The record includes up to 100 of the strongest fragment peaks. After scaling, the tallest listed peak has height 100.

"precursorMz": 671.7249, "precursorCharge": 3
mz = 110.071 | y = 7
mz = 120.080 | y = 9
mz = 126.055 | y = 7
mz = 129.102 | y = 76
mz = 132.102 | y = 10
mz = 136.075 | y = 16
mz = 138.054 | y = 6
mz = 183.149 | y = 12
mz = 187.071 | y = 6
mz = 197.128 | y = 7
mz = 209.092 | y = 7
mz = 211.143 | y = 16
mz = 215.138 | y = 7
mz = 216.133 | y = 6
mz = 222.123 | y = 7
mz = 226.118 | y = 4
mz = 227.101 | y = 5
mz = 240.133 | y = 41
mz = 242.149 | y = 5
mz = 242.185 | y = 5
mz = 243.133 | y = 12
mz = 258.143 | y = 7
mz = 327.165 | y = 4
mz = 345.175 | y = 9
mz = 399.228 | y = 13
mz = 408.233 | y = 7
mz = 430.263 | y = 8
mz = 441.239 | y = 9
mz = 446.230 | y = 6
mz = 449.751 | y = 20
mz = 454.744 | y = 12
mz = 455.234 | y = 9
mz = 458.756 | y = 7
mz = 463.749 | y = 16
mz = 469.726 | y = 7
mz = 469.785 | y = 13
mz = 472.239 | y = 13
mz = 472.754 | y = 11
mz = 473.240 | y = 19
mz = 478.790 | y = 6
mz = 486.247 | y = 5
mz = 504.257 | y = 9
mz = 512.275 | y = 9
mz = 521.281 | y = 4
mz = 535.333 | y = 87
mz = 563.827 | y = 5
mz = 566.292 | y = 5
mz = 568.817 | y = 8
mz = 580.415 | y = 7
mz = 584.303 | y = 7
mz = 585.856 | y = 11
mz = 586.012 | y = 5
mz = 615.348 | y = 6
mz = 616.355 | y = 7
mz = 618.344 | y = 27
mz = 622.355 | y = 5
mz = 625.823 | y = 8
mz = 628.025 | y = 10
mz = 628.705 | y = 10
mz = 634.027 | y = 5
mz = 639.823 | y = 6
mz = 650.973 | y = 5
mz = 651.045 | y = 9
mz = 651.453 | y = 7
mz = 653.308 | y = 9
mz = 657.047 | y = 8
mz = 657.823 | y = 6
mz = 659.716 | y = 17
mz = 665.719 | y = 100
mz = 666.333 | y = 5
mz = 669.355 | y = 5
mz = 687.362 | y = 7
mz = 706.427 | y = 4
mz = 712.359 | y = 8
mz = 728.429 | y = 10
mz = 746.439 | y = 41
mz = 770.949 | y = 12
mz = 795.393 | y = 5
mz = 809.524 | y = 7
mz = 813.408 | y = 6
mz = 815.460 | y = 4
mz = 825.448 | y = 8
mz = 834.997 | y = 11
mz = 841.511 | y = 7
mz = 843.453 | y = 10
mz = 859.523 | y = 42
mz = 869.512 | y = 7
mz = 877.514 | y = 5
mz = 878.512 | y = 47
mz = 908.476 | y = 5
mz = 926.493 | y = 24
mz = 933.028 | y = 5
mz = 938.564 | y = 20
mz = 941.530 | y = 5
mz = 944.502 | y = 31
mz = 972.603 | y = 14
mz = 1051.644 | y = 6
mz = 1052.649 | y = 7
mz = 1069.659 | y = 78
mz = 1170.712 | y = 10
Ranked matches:
* EKSKEQLTPLIKKAGTEL: 0.99
PTMs: none
Elemental formula: C89H157N23O29
Monoisotopic mass: 2012.1518 Da
Backbone bonds with an ion: 12 of 17
Fragment assignments: 132.102: y1; 618.344: y6; 746.439: y7; 859.523: y8; 430.263: y8++; 972.603: y9; 1069.659: y10; 535.333: y10++; 1170.712: y11; 585.856: y11++; 706.427: y13++; 770.949: y14++; 834.997: y15++; 878.512: y16++; 586.012: y16+++; 628.705: y17+++; 258.143: b2; 345.175: b3; 843.453: b7; 944.502: b8; 472.754: b8++; 521.281: b9++; 941.530: b17++; 243.133: y2-H2O; 472.239: y5-H2O; 728.429: y7-H2O; 841.511: y8-H2O; 1051.644: y10-H2O; 869.512: y16-H2O++; 240.133: b2-H2O; 327.165: b3-H2O; 584.303: b5-H2O; 712.359: b6-H2O; 825.448: b7-H2O; 926.493: b8-H2O; 463.749: b8-H2O++; 512.275: b9-H2O++; 568.817: b10-H2O++; 933.028: b17-NH3++; 815.460: a7; 665.719: parent-H2O+++; 183.149: int. PL-CO; 197.128: int. LT-H2O; 211.143: int. PL; 215.138: int. LT; 216.133: int. KS; 242.149: int. QL; 242.185: int. IK; 580.415: int. PLIKK; 651.453: int. PLIKKA; 1052.649: y10-H2O M+1

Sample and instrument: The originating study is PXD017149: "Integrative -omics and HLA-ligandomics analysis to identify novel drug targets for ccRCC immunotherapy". In terms of species, the sample is from Homo sapiens. Recorded for this sample: material: tumor tissue; clinical group: clear cell renal cell carcinoma; extract: HLA class II peptides (Tü39 and L243 immunoprecipitation). The peptides went into the measurement without being digested by a protease. Instrument: LTQ Orbitrap, HCD.